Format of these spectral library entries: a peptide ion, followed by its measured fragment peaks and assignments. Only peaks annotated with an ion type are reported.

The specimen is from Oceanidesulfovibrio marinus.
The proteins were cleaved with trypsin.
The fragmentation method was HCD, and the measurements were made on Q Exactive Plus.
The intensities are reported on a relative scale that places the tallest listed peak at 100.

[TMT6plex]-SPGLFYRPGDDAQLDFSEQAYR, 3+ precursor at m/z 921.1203
120.081 8 immonium F
136.075 16 immonium Y
158.092 5 y1-NH3
175.119 34 y1
230.170 42 intact tag
289.207 12 a1
317.201 56 b1
321.155 6 y2-NH3
385.136 4 PGDD internal
392.192 4 y3-NH3
525.799 25 b7^2+
537.277 12 y4
584.360 8 b4
660.348 81 b10^2+
717.863 69 b11^2+
731.429 8 b5
753.360 5 y6
808.411 100 b13-H2O^2+
817.408 7 b13^2+
817.914 8 b13^2+ isotope
915.112 11 prec-H2O^3+
931.467 44 b15^2+
1005.000 5 b16^2+
1005.502 8 b16^2+ isotope
1015.451 6 y8
1033.569 8 b7-NH3
1113.038 9 b18^2+
1128.533 6 y9
1177.069 5 b19^2+
1212.589 5 b20^2+
1213.090 8 b20^2+ isotope
1223.077 25 y21^2+
1294.110 6 b21^2+
1327.625 28 y11
1442.652 22 y12
1711.750 9 y15
Reliability: 0.99

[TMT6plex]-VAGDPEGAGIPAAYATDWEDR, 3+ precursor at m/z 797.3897
102.055 4 immonium E
136.076 14 immonium Y
141.102 25 PA-CO internal
159.092 6 immonium W
169.097 42 PA internal
175.119 42 y1
183.149 5 IP-CO internal
186.087 9 GAG internal
199.107 4 PE-CO internal
211.144 5 IP internal
227.103 11 PE internal
230.170 21 intact tag
240.134 36 PAA internal
284.124 15 PEG internal
290.146 13 y2
329.238 6 b1
400.276 5 b2
403.196 7 PAAY internal
412.183 6 PEGAG internal
474.235 8 PAAYA internal
572.324 100 b4
605.268 26 y4
647.788 23 y11^2+
669.376 5 b5
720.299 6 y5
821.342 12 y6
837.426 4 b7-H2O
855.440 17 b7
892.378 19 y7
926.477 14 b8
983.499 88 b9
1055.441 19 y8
1068.588 9 a10
1096.585 31 b10
1126.478 18 y9
1197.521 10 y10
1294.570 89 y11
Reliability: 0.99

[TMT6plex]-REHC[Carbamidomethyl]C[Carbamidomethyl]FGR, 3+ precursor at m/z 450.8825
110.072 60 immonium H
112.087 19 immonium R-NH3
120.081 17 immonium F
133.043 16 immonium C(cam)
158.093 30 y1-NH3
175.119 74 y1
193.639 16 b1^2+
230.170 49 intact tag
232.140 15 y2
258.161 19 b2^2+
318.177 18 b3-NH3^2+
326.690 24 b3^2+
379.208 21 y3
445.208 100 prec-NH3^3+
486.720 17 b5^2+
498.287 26 b2-NH3
539.239 32 y4
560.255 16 b6^2+
588.764 22 b7^2+
635.347 15 b3-NH3
699.272 37 y5
Reliability: 0.99